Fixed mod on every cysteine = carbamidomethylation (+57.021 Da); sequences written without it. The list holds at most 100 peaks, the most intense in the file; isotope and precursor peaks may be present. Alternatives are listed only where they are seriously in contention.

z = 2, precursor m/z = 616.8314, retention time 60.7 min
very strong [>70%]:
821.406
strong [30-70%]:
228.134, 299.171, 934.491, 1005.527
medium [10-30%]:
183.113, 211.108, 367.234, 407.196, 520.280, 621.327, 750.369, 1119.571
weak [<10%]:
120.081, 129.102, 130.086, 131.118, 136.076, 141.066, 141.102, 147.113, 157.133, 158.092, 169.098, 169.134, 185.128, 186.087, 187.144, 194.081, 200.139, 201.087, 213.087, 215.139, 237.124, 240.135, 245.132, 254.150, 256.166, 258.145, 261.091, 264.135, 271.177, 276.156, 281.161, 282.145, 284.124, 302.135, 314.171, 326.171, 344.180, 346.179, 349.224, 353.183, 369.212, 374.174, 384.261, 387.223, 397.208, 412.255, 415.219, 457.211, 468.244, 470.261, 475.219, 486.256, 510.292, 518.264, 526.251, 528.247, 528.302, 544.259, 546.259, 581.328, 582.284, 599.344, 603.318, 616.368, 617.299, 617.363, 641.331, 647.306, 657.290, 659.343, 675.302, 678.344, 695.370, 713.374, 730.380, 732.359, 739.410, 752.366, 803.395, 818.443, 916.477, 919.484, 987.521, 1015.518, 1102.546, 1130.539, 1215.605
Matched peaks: y7 at 821.406, b2 at 228.134, y9 at 1005.527, b3 at 299.171, y8 at 934.491, y5 at 621.327, y6 at 750.369, y3 at 407.196, y10 at 1119.571, b2-NH3 at 211.108, y4 at 520.280, y2 at 276.156, int IAET at 415.219, int AET at 302.135, a2 at 200.139, int AI-CO at 157.133, int NA at 186.087, int AI at 185.128, y2-H2O at 258.145, y1 at 147.113, int NA-CO at 158.092, b3-NH3 at 282.145, y6-H2O at 732.359, a4 at 384.261, y1-H2O at 129.102, b3-H2O at 281.161, int AET-H2O at 284.124, y7-H2O at 803.395, int ETLM at 475.219, int AE at 201.087, int TL at 215.139, int ETL-H2O at 326.171, y8-H2O at 916.477, int ME at 261.091, int TL-CO at 187.144, int ETL at 344.180, b7-H2O at 695.370, int LME at 374.174, y1-NH3 at 130.086, y9-H2O at 987.521, a3 at 271.177, int TLM at 346.179, y10-NH3 at 1102.546, int LM at 245.132, b4 at 412.255, y5-H2O at 603.318, int IAE at 314.171, int AIA at 256.166
Proposed peptide: LNAIAETLMEK
Probability: 0.99
Modifications: none
Molecular formula: C53H93N13O18S
Share of listed intensity explained: 78%
Backbone bonds with an ion: 10 of 10
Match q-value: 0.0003
Measured neutral mass: 1231.648 Da
Stretches of unproven order: none

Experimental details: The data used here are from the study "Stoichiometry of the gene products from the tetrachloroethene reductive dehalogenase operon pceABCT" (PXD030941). Digestion enzyme: trypsin. These spectra were measured on Orbitrap Exploris 480.